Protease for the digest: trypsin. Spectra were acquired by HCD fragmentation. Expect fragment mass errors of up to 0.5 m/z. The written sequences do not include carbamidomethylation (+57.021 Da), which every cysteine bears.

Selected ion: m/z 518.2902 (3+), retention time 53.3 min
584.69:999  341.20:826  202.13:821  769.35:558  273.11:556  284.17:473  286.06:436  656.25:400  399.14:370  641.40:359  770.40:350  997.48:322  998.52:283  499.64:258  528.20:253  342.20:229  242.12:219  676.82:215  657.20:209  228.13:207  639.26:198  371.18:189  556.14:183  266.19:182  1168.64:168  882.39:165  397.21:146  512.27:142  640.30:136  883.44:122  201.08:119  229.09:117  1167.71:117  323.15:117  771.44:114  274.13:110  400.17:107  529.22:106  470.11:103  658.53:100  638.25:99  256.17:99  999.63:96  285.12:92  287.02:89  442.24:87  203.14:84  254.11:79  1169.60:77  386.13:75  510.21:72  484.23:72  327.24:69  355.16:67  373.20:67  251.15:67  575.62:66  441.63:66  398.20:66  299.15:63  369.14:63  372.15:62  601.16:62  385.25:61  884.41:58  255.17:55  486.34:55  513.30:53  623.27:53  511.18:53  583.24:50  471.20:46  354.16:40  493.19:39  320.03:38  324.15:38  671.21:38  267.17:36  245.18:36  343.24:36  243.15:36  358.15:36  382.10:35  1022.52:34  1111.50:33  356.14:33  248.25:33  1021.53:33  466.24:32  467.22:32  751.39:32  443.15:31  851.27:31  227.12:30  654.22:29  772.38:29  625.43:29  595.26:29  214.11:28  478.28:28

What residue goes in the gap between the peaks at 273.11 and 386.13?
The match is leucine or isoleucine (L/I): gap 113.02, residue mass 113.08.

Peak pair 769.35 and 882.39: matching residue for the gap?
They sit 113.04 apart, and that matches leucine or isoleucine (L/I) (residue mass 113.08).

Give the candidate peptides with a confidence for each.
SNAIGLDIIQMIHK - confident

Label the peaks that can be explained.
  284.17 y2
  397.21 y3
  528.20 y4
  656.25 y5
  769.35 y6
  882.39 y7
  442.24 y7^2
  997.48 y8
  499.64 y8^2
  1167.71 y10
  584.69 y10^2
  676.82 y12^2
  202.13 b2
  273.11 b3
  386.13 b4
  671.21 b7
  510.21 y4-H2O
  638.25 y5-H2O
  639.26 y5-NH3
  751.39 y6-H2O
  369.14 b4-NH3
  556.14 b6 or y9^2
  512.27 parent-H2O^3
  529.22 y4 isotope
  657.20 y5 isotope
  770.40 y6 isotope

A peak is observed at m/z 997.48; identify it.
For m/z 997.48, the assignment is y8: the last 8 residues (DIIQMIHK), charge 1+.